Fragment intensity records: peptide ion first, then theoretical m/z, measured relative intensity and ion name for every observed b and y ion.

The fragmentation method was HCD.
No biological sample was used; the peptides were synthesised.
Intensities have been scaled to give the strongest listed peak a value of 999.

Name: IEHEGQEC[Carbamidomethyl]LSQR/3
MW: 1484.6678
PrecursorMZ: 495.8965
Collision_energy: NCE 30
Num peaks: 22
175.1190 110 y1
195.6084 40 y3^2
243.1339 20 b2
252.1505 30 y4^2
303.1775 110 y2
332.1658 50 y5^2
347.6614 40 b6^2
380.1928 80 b3
390.2096 999 y3
412.1827 140 b7^2
492.1980 50 b8^2
503.2936 689 y4
509.2354 90 b4
566.2569 60 b5
622.2778 40 y10^2
663.3243 440 y5
686.7991 10 y11^2
694.3155 230 b6
792.3669 130 y6
823.3581 230 b7
977.4469 20 y8
983.3887 100 b8

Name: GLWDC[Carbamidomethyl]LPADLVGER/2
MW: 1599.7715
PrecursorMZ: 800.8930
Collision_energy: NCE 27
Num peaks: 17
171.1128 20 b2
175.1190 20 y1
357.1921 30 b3
361.1830 80 y3
460.2514 30 y4
472.2191 50 b4
573.3355 50 y5
632.2497 60 b5
688.3624 20 y6
715.8403 60 y12^2
745.3338 120 b6
759.3995 30 y7
856.4523 999 y8
969.5364 140 y9
1129.5670 120 y10
1244.5940 150 y11
1430.6732 10 y12

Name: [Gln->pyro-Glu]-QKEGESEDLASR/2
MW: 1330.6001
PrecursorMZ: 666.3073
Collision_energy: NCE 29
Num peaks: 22
175.1190 170 y1
240.1343 999 b2
262.1510 320 y2
333.1881 430 y3
369.1768 569 b3
426.1983 210 b4
446.2722 599 y4
546.7438 20 y10^2
555.2409 260 b5
561.2991 370 y5
610.7913 30 y11^2
642.2729 70 b6
690.3417 300 y6
771.3156 40 b7
777.3737 939 y7
886.3425 130 b8
906.4163 150 y8
963.4378 539 y9
999.4266 30 b9
1070.4636 20 b10
1092.4803 380 y10
1157.4957 10 b11